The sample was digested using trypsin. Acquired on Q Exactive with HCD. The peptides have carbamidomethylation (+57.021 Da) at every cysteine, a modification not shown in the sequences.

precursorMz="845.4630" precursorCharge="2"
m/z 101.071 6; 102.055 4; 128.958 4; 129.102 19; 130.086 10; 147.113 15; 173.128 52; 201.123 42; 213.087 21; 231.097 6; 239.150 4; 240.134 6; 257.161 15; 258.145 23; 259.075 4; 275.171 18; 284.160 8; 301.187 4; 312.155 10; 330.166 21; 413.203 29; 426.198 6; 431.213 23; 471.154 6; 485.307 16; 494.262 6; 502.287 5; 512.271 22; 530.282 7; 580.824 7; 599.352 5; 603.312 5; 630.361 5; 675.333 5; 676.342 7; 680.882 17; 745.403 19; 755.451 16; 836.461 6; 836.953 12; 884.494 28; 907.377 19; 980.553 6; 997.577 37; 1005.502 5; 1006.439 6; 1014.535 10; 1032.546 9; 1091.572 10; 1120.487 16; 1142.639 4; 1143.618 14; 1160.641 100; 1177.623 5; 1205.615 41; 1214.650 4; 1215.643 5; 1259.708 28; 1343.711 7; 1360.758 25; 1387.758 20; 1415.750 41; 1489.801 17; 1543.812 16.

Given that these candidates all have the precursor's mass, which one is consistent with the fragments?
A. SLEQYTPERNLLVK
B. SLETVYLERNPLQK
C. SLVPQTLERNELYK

Option B, SLETVYLERNPLQK. b and y ions matched: 8 for A, 24 for B and 5 for C.

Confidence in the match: 0.99
Annotated peaks: 1160.641 y9; 173.128 a2; 201.123 b2; 1205.615 b10; 1415.750 b12; 997.577 y8; 413.203 b4-H2O; 884.494 y7; 1259.708 y10; 1360.758 y11; 431.213 b4; 258.145 y2-NH3; 512.271 b5-H2O; 213.087 internal ET-H2O; 330.166 b3; 1387.758 a12; 129.102 y1-H2O; 745.403 y12(2+); 275.171 y2; 680.882 y11(2+); 1489.801 y12; 755.451 y6; 1543.812 b13; 485.307 y4; 257.161 y2-H2O; 147.113 y1; 1143.618 y9-NH3; 836.953 precursor-NH3(2+); 312.155 b3-H2O; 1091.572 b9; 130.086 y1-NH3; 530.282 b5; 580.824 y9(2+); 231.097 internal ET; 980.553 y8-NH3; 101.071 immonium Q; 836.461 precursor-H2O(2+); 502.287 a5; 630.361 y10(2+); 675.333 b6-H2O; 599.352 y5; 603.312 b10(2+); 1177.623 a10; 1142.639 y9-H2O; 102.055 immonium E